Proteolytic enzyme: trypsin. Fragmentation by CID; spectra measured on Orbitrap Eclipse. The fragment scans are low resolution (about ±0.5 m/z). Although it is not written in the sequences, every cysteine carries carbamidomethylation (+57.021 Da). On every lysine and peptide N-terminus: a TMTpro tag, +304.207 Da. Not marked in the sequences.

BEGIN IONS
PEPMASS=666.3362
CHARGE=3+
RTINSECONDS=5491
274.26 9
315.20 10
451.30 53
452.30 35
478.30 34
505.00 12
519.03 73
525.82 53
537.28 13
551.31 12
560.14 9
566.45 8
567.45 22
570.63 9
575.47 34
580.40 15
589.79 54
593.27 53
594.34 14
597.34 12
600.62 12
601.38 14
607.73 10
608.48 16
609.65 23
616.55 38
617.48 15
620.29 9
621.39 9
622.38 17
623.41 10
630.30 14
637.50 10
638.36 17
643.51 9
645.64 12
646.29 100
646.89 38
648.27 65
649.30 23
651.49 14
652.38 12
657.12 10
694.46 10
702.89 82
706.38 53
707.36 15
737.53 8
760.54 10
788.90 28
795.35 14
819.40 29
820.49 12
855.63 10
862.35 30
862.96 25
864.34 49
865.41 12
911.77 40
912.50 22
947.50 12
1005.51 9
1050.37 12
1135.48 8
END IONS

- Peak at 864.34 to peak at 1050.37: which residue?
  The observed gap, 186.03, agrees with the residue mass of tryptophan (W), 186.08.

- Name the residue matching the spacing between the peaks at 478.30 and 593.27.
  Observed 114.97, residue mass 115.03, matched to aspartate (D).

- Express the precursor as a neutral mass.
  Computed: 1995.987 Da. Method: (m/z − 1.00728) × 3.

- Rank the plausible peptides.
  ADEDEWQLLDGFVR
Confidence: 0.99

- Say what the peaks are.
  {"274.26": "y2", "478.30": "y4", "593.27": "y5", "706.38": "y6", "819.40": "y7", "947.50": "y8", "567.45": "y9 2+", "620.29": "b3", "864.34": "b5", "1050.37": "b6", "525.82": "b6 2+", "589.79": "b7 2+", "646.29": "b8 2+", "702.89": "b9 2+", "760.54": "b10 2+", "788.90": "b11 2+", "862.35": "b12 2+", "911.77": "b13 2+", "637.50": "b8-H2O 2+", "594.34": "y5 isotope", "707.36": "y6 isotope", "820.49": "y7 isotope", "865.41": "b5 isotope"}

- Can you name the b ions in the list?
  b3, b5, b6, b7, b8, b9, b10, b11, b12 and b13.

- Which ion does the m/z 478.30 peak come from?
  Peak m/z 478.30 -> y4: the last 4 residues (GFVR), charge 1+.

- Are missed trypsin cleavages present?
  Missed cleavages: none.

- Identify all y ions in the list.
  y2, y4, y5, y6, y7, y8 and y9.